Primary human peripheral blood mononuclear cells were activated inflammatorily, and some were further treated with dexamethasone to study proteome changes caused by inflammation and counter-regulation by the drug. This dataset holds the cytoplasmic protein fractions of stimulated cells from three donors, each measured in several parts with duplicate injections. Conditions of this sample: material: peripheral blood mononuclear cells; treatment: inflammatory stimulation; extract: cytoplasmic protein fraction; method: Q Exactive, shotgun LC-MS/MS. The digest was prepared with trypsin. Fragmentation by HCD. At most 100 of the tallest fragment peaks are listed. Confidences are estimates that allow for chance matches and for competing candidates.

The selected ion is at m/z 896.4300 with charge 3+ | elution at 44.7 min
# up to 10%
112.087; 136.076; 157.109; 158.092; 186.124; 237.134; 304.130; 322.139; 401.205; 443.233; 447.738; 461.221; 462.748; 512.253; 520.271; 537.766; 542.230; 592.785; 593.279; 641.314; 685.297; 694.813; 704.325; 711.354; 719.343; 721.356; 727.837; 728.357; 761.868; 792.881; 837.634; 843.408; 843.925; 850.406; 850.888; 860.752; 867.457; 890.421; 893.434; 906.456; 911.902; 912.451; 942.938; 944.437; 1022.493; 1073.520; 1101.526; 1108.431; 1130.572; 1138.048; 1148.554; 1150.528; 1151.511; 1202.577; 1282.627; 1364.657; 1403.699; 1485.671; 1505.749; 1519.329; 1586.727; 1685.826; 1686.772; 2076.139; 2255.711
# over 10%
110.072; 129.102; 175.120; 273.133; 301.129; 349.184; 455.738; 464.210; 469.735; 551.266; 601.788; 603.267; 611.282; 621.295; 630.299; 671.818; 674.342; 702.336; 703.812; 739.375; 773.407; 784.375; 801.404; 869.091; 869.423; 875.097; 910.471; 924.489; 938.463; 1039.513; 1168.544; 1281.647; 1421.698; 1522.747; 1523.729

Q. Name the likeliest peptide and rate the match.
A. RGQTC[Carbamidomethyl]VVHYTGM[Oxidation]LEDGKKFDSSR
Est. probability: 0.99

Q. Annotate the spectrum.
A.
mz,ion
801.404,b7
110.072,immonium H
469.735,b8(2+)
924.489,y8
349.184,y3
773.407,a7
938.463,b8
702.336,b6
875.097,prec-CH4SO(3+)
630.299,b11(2+)
611.282,y5
1039.513,y9
674.342,a6
551.266,b9(2+)
739.375,y6
1522.747,y14-CH4SO
175.120,y1
910.471,a8
1421.698,y13-CH4SO
1281.647,y11
601.788,b10(2+)
603.267,b5
621.295,b11-H2O(2+)
464.210,y4
301.129,int(HY)
1168.544,y10
273.133,int(HY-CO)
784.375,b7-NH3
703.812,b12(2+)
592.785,b10-H2O(2+)
1101.526,b9
462.748,y8(2+)
890.421,prec-H2O(3+)
136.076,immonium Y
401.205,b7(2+)
304.130,int(YTG-H2O)
461.221,b8-NH3(2+)
322.139,int(YTG)
641.314,y11(2+)
1586.727,y14
112.087,immonium R-NH3
1150.528,y10-H2O
867.457,y7
593.279,y5-H2O
158.092,y1-NH3
1202.577,b10
694.813,b12-H2O(2+)
443.233,b4
157.109,y1-H2O
186.124,int(GK)
1022.493,y9-NH3
520.271,y9(2+)
721.356,y6-H2O
685.297,b6-NH3
237.134,int(VH)

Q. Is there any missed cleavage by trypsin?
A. Yes; the enzyme missed 3, after R1, K17 and K18.

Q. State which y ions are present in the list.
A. y1, y3, y4, y5, y6, y7, y8, y9, y10, y11 and y14.

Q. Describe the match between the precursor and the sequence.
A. Error in ppm: +3.3 (calculated m/z 896.4270).

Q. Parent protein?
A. Peptidyl-prolyl cis-trans isomerase FKBP1A (FKBP1A, P62942), residues 19 to 41.